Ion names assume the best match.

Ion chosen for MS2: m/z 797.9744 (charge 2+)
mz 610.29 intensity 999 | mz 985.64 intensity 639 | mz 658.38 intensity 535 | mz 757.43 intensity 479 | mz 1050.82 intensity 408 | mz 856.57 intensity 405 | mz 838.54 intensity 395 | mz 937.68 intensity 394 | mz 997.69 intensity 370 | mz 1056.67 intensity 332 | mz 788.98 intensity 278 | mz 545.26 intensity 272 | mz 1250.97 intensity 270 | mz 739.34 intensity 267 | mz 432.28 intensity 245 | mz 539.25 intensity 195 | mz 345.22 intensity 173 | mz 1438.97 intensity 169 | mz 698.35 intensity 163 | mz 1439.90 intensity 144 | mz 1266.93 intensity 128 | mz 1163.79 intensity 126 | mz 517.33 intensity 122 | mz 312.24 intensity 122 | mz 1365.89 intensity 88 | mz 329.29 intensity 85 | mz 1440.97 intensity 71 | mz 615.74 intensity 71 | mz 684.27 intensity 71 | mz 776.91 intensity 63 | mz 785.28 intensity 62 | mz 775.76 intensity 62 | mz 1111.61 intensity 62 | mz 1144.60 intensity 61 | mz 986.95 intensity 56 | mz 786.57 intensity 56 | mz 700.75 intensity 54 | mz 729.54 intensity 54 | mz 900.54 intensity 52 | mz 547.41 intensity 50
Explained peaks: 329.29 [y3 +PGR], 539.25 [y5 +PL], 610.29 [y6 +A], 739.34 [y7 +E], 838.54 [y8 +V], 937.68 [y9 +V], 1050.82 [y10 +L], 1163.79 [y11 +I], 1250.97 [y12 +S], 345.22 [b1 +(tmt)-D], 432.28 [b2 +S], 545.26 [b3 +I], 658.38 [b4 +L], 757.43 [b5 +V], 856.57 [b6 +V], 985.64 [b7 +E], 1056.67 [b8 +A], 1266.93 [b10 +PL], 312.24 [y3-NH3], 517.33 [a3], 729.54 [a5], 788.98 [p-H2O^2]
Possible peptides:
1. (tmt)-DSILVVEAPLPGR: 0.99
PTMs: a TMT 6/10/11-plex tag on the N-terminus
Chemical formula: C69[13C]4H124N17[15N]O21
Error: +3.1 ppm
Share of listed intensity explained: 80%
Bond coverage: 9 of 12
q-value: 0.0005
Source protein: Mannose-1-phosphate guanylyltransferase (PAPYR_3504, A0ABQ8URW0)
Protein positions: 368-380
Species: Paratrimastix pyriformis
Precursor neutral mass: 1593.934 Da
Stretches of unproven order: P9-L10, P11-R13

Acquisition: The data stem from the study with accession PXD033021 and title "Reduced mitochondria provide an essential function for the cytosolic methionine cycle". Species: Paratrimastix pyriformis. The enzyme used for digestion was trypsin. Instrument: Orbitrap Fusion; fragmentation: CID. The fragment scans are low resolution (about ±0.5 m/z).